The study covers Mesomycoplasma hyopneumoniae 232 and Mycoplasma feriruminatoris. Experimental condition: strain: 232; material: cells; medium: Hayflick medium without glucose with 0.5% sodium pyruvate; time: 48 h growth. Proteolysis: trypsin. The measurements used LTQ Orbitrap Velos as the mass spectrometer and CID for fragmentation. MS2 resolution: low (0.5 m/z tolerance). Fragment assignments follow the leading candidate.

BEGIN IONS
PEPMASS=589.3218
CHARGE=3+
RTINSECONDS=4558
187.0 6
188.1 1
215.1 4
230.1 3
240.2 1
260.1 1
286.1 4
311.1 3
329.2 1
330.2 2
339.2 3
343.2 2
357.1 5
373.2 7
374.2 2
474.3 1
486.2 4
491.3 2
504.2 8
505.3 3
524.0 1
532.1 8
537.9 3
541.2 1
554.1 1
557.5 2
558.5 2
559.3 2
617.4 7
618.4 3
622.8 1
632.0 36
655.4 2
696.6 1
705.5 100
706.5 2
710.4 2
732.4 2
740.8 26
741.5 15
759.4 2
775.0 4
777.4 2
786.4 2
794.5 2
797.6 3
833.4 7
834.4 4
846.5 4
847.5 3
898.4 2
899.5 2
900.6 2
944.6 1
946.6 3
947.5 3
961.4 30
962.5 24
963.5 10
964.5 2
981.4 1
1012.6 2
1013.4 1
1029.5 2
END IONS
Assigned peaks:
* 373.2 = y3 +PEK
* 187.0 = y3++
* 710.4 = y6 +HSI
* 632.0 = y12++
* 705.5 = y13++ +F
* 740.8 = y14++ +A
* 797.6 = y15++ +L
* 532.1 = y15+++
* 286.1 = b3 +GDL
* 357.1 = b4 +A
* 504.2 = b5 +F
* 617.4 = b6 +I
* 339.2 = b4-H2O
* 374.2 = y3 13C
* 505.3 = b5 13C
* 618.4 = b6 13C
Rank 1: GDLAFIPAGTIHSIPEK
Confidence in the match: 0.99
Could also be: none close
Mass error: +1.4 ppm | Share of listed intensity explained: 56% | Bond coverage: 7 of 16 | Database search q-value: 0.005 | Organism: Mesomycoplasma hyopneumoniae | Residues the ladder does not order: G1-D2, P7-I11, H12-I14, P15-K17